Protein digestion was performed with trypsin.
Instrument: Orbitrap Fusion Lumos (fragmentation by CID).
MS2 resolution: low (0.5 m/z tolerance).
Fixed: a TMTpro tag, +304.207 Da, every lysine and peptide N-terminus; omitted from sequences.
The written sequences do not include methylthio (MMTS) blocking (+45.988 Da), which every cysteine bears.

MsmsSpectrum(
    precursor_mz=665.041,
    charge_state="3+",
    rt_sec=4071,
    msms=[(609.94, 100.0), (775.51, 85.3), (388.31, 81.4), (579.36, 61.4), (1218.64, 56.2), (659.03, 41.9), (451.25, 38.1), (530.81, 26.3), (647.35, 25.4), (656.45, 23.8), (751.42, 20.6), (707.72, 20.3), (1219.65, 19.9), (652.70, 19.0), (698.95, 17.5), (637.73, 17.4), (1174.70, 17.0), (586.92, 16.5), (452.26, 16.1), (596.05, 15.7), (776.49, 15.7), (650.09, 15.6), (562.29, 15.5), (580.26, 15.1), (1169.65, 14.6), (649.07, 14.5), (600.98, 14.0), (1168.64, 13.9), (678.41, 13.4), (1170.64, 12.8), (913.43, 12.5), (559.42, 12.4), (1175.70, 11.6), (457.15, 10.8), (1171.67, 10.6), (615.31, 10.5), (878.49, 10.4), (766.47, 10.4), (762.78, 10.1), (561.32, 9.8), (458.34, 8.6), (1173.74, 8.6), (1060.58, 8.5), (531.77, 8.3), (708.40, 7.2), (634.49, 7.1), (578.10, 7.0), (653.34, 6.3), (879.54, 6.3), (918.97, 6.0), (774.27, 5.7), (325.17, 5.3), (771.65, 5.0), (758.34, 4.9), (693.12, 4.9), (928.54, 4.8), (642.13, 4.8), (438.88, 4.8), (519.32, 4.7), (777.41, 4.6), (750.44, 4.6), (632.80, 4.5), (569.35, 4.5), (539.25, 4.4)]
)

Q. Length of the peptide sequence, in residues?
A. 12 residues.

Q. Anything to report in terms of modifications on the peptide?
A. The answer is yes: oxidation on M6.

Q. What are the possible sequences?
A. NIYAFM(ox)GTPVQK (0.99)

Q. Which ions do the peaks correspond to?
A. 609.94 -> b8^2; 775.51 -> y4; 388.31 -> y4^2; 579.36 -> y2; 1218.64 -> b8; 451.25 -> y1; 530.81 -> b6^2; 707.72 -> b10^2; 1219.65 -> b8 M+1; 698.95 -> b10-H2O^2; 776.49 -> y4 M+1; 650.09 -> y9^2; 562.29 -> y2-NH3; 580.26 -> y2 M+1; 600.98 -> b8-H2O^2; 678.41 -> y3; 913.43 -> b5; 559.42 -> b7^2; 766.47 -> b4; 561.32 -> y2-H2O; 1060.58 -> b6; 438.88 -> y5^2

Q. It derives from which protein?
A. Proliferation marker protein Ki-67 (MKI67, P46013), residues 1550 to 1561.